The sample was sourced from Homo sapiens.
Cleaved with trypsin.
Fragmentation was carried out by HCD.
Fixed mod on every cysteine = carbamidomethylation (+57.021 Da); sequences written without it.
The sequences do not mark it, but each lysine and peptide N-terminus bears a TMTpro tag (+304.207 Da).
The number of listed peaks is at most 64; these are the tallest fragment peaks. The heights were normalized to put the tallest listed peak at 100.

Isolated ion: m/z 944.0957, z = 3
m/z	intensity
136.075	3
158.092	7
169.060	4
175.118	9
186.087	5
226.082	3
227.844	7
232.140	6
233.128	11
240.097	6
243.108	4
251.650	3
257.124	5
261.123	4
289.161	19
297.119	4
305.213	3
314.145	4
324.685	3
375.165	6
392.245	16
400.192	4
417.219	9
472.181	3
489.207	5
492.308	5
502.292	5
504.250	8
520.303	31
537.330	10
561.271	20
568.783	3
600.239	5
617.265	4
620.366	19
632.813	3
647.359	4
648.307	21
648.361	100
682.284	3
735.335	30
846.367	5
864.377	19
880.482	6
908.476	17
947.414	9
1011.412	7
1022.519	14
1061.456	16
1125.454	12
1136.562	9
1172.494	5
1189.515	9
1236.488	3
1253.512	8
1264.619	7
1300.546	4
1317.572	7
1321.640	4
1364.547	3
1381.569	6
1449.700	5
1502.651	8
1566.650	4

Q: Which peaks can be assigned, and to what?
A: immonium Y 136.075 | y1-NH3+ 158.092 | y1+ 175.118 | int(QG) 186.087 | y2+ 232.140 | int(PY-CO) 233.128 | int(NQ) 243.108 | int(QQ) 257.124 | int(PY) 261.123 | y3+ 289.161 | whole tag 305.213 | int(QGQ) 314.145 | int(PYN) 375.165 | b1+ 392.245 | y4-NH3+ 400.192 | y4+ 417.219 | int(PYNN) 489.207 | a2+ 492.308 | b2-H2O+ 502.292 | y5+ 504.250 | b2+ 520.303 | y6+ 561.271 | int(PYNNQ) 617.265 | a3+ 620.366 | y7+ 648.307 | b3+ 648.361 | y13-H2O++ 682.284 | y8+ 735.335 | y9-H2O+ 846.367 | y9+ 864.377 | a5+ 880.482 | b5+ 908.476 | y10-CH4SO+ 947.414 | y10+ 1011.412 | b6+ 1022.519 | y11-CH4SO+ 1061.456 | y11+ 1125.454 | b7+ 1136.562 | y12-CH4SO+ 1189.515 | y12-NH3+ 1236.488 | y12+ 1253.512 | b8+ 1264.619 | y13-CH4SO+ 1317.572 | b9+ 1321.640 | y13-NH3+ 1364.547 | y13+ 1381.569 | b10+ 1449.700 | y15-CH4SO+ 1502.651 | y15+ 1566.650

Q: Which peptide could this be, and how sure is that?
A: SQQPYNNQGQQQNM[+15.9949]ESSGSQGGR
Conf.: 0.99

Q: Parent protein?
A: TATA-binding protein-associated factor 2N (TAF15, Q92804), residues 79 to 101.

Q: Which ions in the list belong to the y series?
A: y1, y2, y3, y4, y5, y6, y7, y8, y9, y10, y11, y12, y13 and y15.

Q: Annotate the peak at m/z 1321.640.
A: The peak at m/z 1321.640 belongs to b9+, i.e. the first 9 residues (SQQPYNNQG), charge 1+.